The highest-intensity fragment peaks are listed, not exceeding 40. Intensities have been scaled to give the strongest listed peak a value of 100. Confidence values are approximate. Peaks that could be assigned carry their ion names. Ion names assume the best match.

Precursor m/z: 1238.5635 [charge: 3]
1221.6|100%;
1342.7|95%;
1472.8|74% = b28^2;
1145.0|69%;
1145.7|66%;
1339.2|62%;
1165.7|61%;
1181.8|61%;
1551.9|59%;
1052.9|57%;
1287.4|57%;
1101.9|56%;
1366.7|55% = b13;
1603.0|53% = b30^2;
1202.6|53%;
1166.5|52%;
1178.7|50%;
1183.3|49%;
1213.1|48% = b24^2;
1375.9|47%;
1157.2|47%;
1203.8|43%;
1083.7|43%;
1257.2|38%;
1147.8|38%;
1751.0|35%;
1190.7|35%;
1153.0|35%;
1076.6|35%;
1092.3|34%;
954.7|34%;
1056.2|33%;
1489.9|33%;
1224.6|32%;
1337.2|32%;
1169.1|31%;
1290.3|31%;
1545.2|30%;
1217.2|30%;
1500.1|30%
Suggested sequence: FMLN(+0.98)GALTIGTMDGANVEMAEEAGEENFFIFGMR - 0.15; else FMLNGALTIGTMDGANVEMAEEAGEEN(+0.98)FFIFGMR - 0.05; else FMLNGALTIGTMDGANVEMAEEAGEENFFIFGMR selected as M+1 - 0.05; else anything else - 0.75

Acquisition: Protein digestion was performed with trypsin. Fragmented by CID. The fragment scans are low resolution (about ±0.5 m/z).